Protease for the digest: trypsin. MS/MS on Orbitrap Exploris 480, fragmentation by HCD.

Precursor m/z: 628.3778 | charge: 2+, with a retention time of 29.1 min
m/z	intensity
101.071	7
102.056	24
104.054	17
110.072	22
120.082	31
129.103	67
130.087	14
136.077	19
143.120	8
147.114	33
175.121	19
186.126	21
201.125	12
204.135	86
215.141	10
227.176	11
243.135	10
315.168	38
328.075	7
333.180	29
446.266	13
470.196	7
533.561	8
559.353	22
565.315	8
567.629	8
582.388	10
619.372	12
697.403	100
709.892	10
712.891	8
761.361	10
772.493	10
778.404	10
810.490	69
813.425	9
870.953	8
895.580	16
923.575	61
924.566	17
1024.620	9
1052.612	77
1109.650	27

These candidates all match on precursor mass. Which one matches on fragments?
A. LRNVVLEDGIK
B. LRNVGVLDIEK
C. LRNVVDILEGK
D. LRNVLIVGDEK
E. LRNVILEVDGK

Option C: LRNVVDILEGK.

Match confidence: 99%
Labelled peaks: imm(E) (102.056), y1-H2O+ (129.103), y1-NH3+ (130.087), y1+ (147.114), y2-H2O+ (186.126), y2+ (204.135), int(LE-CO) (215.141), int(IL) (227.176), int(LE) (243.135), y3-H2O+ (315.168), y3+ (333.180), y4+ (446.266), y5+ (559.353), b5+ (582.388), prec-H2O++ (619.372), b6+ (697.403), b7+ (810.490), a8+ (895.580), b8+ (923.575), a9+ (1024.620), b9+ (1052.612), b10+ (1109.650)